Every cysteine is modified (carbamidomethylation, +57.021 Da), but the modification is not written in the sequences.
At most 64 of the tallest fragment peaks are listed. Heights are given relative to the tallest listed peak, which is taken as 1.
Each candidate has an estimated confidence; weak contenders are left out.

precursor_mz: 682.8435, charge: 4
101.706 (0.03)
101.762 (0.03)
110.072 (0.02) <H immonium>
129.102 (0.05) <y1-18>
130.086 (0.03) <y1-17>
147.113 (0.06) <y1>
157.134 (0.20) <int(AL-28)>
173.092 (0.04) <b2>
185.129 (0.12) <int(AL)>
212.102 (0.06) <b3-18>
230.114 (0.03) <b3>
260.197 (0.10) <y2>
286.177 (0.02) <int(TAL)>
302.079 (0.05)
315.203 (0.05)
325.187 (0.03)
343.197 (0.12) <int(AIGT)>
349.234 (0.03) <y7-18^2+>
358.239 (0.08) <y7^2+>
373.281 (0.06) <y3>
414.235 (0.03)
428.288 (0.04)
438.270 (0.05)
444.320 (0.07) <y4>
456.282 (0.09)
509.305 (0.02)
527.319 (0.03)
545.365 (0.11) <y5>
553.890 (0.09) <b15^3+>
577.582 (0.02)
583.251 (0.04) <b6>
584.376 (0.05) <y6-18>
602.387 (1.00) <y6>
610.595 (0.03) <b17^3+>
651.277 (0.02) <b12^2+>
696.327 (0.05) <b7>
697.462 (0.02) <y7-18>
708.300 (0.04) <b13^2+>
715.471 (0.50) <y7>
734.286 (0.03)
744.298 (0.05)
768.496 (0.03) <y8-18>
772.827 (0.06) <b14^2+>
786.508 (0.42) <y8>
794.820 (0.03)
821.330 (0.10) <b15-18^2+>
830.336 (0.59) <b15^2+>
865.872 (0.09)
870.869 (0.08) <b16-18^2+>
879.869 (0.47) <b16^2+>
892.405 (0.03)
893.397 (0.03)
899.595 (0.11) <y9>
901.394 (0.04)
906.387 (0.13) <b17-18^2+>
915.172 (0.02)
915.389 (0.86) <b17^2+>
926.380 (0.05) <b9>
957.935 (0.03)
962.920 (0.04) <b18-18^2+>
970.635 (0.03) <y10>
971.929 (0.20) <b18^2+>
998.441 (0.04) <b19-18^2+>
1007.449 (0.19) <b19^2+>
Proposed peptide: ATGDTHIDDHHTNEDVALAIGTALLK
Certainty: confident
Could also be: nothing close
Elemental formula: C116H186N34O42
Monoisotopic mass: 2727.3464 Da
Precursor mass error: -0.5 ppm
Matched intensity: 89%
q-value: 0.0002
Neutral mass: 2727.345 Da
Stretches of unproven order: A1-T2, D4-H6, H10-T12

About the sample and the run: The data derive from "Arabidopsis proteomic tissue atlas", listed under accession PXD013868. Organism(s): Arabidopsis thaliana. Recorded for this sample: strain: Columbia-0; genotype: wild type. Digestion enzyme: trypsin. The fragmentation method was HCD, and the measurements were made on Q Exactive HF.